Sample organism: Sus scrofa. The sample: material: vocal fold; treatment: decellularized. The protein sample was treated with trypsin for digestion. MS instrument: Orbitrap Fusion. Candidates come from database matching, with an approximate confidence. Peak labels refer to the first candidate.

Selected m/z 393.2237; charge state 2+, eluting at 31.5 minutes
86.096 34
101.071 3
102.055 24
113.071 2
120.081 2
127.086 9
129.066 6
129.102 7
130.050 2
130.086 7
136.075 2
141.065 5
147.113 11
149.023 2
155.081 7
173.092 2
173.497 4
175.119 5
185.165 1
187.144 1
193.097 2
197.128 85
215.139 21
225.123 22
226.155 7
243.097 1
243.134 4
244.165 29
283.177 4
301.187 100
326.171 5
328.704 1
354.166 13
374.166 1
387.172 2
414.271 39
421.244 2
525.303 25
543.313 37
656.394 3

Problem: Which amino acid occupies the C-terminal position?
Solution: Lysine (K).

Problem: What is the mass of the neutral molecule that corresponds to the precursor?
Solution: The neutral mass is 784.433 Da, from (m/z − 1.00728) × 2.

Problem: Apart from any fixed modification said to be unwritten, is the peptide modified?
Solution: No, none to report.

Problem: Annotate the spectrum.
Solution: 147.113 [y1 +K] | 244.165 [y2 +P] | 301.187 [y3 +G] | 414.271 [y4 +L] | 543.313 [y5 +E] | 656.394 [y6 +L] | 328.704 [y6++] | 243.134 [b2 +EL] | 129.102 [y1-H2O] | 130.086 [y1-NH3] | 226.155 [y2-H2O] | 283.177 [y3-H2O] | 525.303 [y5-H2O] | 225.123 [b2-H2O] | 354.166 [b3-H2O] | 102.055 [a1] | 215.139 [a2] | 127.086 [int GP-CO] | 155.081 [int GP] | 86.096 [imm L/I]

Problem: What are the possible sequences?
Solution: ELELGPK - confident, 99%